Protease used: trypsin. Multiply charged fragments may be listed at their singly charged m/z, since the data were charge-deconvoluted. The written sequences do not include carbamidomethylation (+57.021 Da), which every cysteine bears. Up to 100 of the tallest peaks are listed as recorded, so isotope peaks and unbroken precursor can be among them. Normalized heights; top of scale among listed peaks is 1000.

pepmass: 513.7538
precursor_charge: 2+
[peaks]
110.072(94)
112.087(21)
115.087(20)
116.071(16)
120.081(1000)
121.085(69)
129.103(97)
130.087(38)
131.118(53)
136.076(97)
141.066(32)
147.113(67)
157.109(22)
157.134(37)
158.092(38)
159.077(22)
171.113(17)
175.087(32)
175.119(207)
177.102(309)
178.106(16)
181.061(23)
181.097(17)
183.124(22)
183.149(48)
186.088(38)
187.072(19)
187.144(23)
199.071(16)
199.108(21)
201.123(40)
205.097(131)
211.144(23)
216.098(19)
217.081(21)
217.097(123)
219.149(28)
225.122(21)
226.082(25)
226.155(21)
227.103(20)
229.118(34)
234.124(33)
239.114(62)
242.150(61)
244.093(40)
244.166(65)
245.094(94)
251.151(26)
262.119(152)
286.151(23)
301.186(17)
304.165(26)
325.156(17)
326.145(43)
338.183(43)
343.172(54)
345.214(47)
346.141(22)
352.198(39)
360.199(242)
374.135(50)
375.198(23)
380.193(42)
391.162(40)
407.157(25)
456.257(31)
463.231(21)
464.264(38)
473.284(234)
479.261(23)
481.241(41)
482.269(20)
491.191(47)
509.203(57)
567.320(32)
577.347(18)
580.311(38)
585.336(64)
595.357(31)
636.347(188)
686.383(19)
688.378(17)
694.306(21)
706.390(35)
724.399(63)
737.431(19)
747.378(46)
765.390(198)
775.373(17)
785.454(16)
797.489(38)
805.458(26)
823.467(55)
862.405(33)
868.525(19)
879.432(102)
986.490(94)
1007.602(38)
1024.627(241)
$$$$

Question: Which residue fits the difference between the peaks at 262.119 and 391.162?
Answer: Peak-to-peak difference 129.043; matches glutamate (E), residue mass 129.043.

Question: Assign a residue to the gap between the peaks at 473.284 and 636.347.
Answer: The interval measures 163.063 and matches tyrosine (Y), residue mass 163.063.

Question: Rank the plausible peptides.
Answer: FNEYIGQR (confidence 0.99)

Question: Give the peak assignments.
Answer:
112.09,R-NH3 immonium
120.08,F immonium
121.09,F immonium iso1
136.08,Y immonium
157.11,y1-H2O
158.09,y1-NH3
171.11,IG internal
175.12,y1
186.09,GQ internal
216.10,NE-CO internal
226.08,NE-H2O internal
234.12,a2
244.09,NE internal
245.09,b2-NH3
262.12,b2
286.15,y2-NH3
343.17,y3-NH3
360.20,y3
374.14,b3-NH3
391.16,b3
407.16,NEY internal
456.26,y4-NH3
473.28,y4
636.35,y5
747.38,y6-H2O
765.39,y6
862.41,y7-NH3
879.43,y7

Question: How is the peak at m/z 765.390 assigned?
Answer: m/z 765.390: y6, the last 6 residues (EYIGQR), charge 1+.